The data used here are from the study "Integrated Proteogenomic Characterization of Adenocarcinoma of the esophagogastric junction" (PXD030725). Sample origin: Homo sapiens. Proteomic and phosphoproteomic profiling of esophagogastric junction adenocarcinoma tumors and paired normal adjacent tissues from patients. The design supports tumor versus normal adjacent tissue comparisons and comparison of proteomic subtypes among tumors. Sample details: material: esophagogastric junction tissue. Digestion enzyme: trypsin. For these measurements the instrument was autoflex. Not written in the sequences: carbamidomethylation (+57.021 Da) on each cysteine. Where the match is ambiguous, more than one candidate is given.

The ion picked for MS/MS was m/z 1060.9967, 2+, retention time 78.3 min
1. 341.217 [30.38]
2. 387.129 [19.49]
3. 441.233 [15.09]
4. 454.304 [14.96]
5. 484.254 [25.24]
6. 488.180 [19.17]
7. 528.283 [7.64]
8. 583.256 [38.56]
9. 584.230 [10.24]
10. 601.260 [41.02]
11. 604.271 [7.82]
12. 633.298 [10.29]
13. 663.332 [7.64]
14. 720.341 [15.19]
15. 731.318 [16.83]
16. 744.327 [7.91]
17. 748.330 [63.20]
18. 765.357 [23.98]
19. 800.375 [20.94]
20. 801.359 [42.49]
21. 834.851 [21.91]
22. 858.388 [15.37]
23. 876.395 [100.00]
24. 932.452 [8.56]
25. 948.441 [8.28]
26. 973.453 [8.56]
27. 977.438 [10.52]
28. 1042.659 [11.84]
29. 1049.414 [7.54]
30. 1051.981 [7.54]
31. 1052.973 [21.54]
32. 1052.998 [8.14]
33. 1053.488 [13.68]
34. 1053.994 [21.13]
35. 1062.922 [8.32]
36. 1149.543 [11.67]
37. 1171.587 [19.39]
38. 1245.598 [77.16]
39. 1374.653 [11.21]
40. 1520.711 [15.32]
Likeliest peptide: CPETLFQPSFIGMESAGIH
Conf.: almost certain
PTMs: only the fixed ones | Share of listed intensity explained: 61% | Bonds covered: 10 of 18 | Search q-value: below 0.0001 | Measured neutral mass: 2119.979 Da | Specificity: one end was not made by the enzyme | Order not shown by the fragments: C1-P2, S9-I11, M13-E14, S15-H19
What each peak is: 876.395 b7, 1245.598 y12, 748.330 b6, 801.359 y8, 601.260 b5, 583.256 b5-H2O, 484.254 y5, 387.129 b3, 488.180 b4, 858.388 b7-H2O, 1520.711 y14, 720.341 a6, 441.233 internal-PETL, 932.452 y17²⁺, 973.453 b8, 744.327 y7, 1051.981 prec-H2O²⁺